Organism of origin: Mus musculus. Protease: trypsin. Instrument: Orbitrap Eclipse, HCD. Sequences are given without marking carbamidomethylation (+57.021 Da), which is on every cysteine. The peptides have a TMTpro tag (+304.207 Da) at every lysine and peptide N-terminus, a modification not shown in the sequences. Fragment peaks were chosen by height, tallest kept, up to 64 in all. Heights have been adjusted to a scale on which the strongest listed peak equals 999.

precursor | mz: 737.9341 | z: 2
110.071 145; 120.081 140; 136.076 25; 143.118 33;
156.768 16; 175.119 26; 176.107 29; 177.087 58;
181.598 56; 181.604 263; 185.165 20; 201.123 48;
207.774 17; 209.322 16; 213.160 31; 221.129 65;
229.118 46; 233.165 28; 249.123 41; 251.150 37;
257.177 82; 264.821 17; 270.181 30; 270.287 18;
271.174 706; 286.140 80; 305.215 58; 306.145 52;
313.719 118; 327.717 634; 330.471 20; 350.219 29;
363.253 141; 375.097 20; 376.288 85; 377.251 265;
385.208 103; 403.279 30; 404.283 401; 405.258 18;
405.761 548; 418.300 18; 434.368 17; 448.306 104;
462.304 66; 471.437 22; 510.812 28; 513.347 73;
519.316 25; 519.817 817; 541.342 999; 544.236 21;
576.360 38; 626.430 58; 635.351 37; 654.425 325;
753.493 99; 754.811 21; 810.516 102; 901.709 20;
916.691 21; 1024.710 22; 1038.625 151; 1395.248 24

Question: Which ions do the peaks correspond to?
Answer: {"177.087": "y2 +TG", "404.283": "b1 +V", "541.342": "b2 +H", "654.425": "b3 +L", "753.493": "b4 +V", "810.516": "b5 +G", "405.761": "b5++", "462.304": "b6++ +I", "1038.625": "b7 +D", "519.817": "b7++", "576.360": "b8++ +I", "306.145": "y3-H2O", "510.812": "b7-H2O++", "376.288": "a1", "513.347": "a2", "626.430": "a3", "185.165": "internal LV-CO", "201.123": "internal ID-CO", "213.160": "internal LV", "221.129": "internal FT-CO", "229.118": "internal ID", "249.123": "internal FT", "251.150": "internal HL", "270.181": "internal LVG", "286.140": "internal GID", "350.219": "internal HLV", "385.208": "internal VGID", "110.071": "imm. H", "120.081": "imm. F", "305.215": "whole tag"}

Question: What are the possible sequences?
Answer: VHLVGIDIFTG
Confidence: very strong
Runners-up: -